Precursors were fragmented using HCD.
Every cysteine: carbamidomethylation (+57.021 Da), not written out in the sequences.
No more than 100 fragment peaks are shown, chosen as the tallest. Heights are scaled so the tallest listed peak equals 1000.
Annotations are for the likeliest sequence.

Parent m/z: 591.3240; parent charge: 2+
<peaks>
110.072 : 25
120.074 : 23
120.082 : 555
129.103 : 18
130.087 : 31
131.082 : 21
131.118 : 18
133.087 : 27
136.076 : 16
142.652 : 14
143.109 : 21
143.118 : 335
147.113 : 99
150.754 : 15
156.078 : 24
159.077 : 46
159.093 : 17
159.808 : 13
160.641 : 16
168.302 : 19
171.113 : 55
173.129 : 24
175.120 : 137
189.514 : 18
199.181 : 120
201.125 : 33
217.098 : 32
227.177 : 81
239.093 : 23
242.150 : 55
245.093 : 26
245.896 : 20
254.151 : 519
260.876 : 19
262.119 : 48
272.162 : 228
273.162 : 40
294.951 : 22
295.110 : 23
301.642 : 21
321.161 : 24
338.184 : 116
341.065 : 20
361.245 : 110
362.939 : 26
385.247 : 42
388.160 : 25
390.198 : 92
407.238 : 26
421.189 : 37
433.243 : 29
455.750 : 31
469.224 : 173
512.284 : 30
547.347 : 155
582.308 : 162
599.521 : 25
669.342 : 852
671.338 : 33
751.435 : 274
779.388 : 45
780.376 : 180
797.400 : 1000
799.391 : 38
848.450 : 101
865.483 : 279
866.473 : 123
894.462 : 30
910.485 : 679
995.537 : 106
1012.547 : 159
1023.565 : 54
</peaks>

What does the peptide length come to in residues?
Residue count: 10.

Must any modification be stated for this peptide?
Negative.

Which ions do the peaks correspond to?
y1 +R (175.120); y2 +Y (338.184); y3 +M (469.224); y4 +I (582.308); y5 +S (669.342); y6 +Q (797.400); y7 +L (910.485); y7++ (455.750); y8 +I (1023.565); y8++ (512.284); b2 +AS (159.077); b3 +I (272.162); b4 +L (385.247); y2-NH3 (321.161); y6-H2O (779.388); y6-NH3 (780.376); y6-H2O++ (390.198); b3-H2O (254.151); a2 (131.082); int SI-CO (173.129); int IL-CO (199.181); int SI (201.125); int IL (227.177); int LQ (242.150); int MY (295.110); Imm-Y (136.076)

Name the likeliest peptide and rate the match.
ASILQSIMYR (prob. 99%)

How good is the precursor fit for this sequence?
The mass error is +5.1 ppm, as the calculated m/z is 591.3210.

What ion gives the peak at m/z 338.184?
That's y2 at m/z 338.184, in other words the last 2 residues (YR), charge 1+.